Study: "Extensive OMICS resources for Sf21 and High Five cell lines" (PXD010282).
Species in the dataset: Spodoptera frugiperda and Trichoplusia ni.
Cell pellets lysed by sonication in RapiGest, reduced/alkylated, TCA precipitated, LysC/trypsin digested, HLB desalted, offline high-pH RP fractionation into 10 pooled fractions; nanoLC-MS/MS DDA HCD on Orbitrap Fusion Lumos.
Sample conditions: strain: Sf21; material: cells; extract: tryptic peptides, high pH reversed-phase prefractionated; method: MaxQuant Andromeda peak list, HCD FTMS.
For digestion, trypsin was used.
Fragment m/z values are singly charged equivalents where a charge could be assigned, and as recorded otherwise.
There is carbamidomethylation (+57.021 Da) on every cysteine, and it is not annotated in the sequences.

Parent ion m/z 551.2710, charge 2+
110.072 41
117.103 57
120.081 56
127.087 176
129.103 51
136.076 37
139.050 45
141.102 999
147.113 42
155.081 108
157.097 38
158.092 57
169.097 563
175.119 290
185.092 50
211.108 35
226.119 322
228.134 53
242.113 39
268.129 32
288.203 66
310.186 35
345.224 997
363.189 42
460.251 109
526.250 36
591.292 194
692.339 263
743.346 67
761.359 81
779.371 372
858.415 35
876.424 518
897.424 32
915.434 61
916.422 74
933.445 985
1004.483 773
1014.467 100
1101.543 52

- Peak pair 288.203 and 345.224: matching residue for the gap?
  The observed gap, 57.021, agrees with the residue mass of glycine (G), 57.021.

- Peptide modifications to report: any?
  Modifications to report: none.

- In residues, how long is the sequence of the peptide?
  It contains 11 residues.

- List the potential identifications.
  - PAGPSTMDGLR [99%]

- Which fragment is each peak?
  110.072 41 unknown
117.103 57 unknown
120.081 56 unknown
127.087 176 int GP-CO
129.103 51 unknown
136.076 37 unknown
139.050 45 unknown
141.102 999 a2
147.113 42 unknown
155.081 108 int GP
157.097 38 int PS-CO
158.092 57 y1-NH3
169.097 563 b2
175.119 290 y1
185.092 50 int PS
211.108 35 unknown
226.119 322 b3
228.134 53 unknown
242.113 39 int GPS
268.129 32 unknown
288.203 66 y2
310.186 35 unknown
345.224 997 y3
363.189 42 unknown
460.251 109 y4
526.250 36 unknown
591.292 194 y5
692.339 263 y6
743.346 67 unknown
761.359 81 y7-H2O
779.371 372 y7
858.415 35 y8-H2O
876.424 518 y8
897.424 32 unknown
915.434 61 y9-H2O
916.422 74 y9-NH3
933.445 985 y9
1004.483 773 y10
1014.467 100 unknown
1101.543 52 precursor

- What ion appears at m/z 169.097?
  The peak at m/z 169.097 comes from b2, that is, the first 2 residues (PA), charge 1+.

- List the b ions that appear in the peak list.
  b2 and b3.

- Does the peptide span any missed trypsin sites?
  None were missed.

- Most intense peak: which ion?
  m/z 141.102 is assigned as a2, that is, the first 2 residues (PA), charge 1+, minus CO.